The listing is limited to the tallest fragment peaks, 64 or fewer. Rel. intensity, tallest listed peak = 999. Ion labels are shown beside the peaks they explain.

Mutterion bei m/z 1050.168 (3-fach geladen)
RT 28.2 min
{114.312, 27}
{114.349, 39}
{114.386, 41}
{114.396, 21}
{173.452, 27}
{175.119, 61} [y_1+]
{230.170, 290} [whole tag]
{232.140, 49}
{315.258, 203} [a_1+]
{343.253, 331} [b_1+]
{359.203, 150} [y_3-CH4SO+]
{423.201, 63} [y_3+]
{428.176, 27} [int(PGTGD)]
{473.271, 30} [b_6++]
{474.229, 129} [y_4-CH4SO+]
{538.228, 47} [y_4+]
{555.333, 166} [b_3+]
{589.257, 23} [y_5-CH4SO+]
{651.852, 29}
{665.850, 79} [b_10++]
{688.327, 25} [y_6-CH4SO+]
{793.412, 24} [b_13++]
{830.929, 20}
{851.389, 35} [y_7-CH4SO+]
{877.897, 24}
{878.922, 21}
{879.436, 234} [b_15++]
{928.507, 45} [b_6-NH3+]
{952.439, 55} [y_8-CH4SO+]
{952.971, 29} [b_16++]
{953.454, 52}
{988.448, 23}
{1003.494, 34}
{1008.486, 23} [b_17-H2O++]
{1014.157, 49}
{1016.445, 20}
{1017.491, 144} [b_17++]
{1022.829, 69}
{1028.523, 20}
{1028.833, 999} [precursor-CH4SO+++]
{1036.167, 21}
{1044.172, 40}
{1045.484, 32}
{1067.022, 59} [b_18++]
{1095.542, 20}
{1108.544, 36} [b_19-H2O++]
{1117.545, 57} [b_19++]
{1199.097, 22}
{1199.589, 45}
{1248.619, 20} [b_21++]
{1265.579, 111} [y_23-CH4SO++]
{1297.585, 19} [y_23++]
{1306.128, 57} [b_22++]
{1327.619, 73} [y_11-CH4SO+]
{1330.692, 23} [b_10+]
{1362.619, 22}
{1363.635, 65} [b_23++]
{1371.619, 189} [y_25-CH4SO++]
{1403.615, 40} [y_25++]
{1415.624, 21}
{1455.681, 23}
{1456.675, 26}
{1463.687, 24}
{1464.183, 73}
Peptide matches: {"[TMT6plex]-LPDSFRPSSNPGTGDFEVTYVDDTM[Oxidation]R": "very likely"}
Mods: a TMT 6/10/11-plex tag on the N-terminus and oxidation on M25; Chemical formula: C133[13C]4H207N34[15N]O48S; Calculated monoisotopic mass: 3147.4658 Da; Explained intensity: 81%; Bonds covered: 14 of 25; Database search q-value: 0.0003; Order not shown by the fragments: P2-D3, S4-R6, P7-N10, P11-T13, G14-D15, Y20-V21, T24-M25

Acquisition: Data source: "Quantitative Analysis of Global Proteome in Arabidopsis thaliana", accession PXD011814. Origin (species): Arabidopsis thaliana. Quantitative proteomics of Arabidopsis thaliana seedlings comparing the gr1 mutant with wild type. Samples were TMT 6-plex labelled, pooled and fractionated by high pH reverse-phase HPLC, so each run is one fraction of the mixed sample. Conditions of this sample: material: seedling. Digestion enzyme: trypsin. The instrument in this experiment was Q Exactive; ions were fragmented by HCD.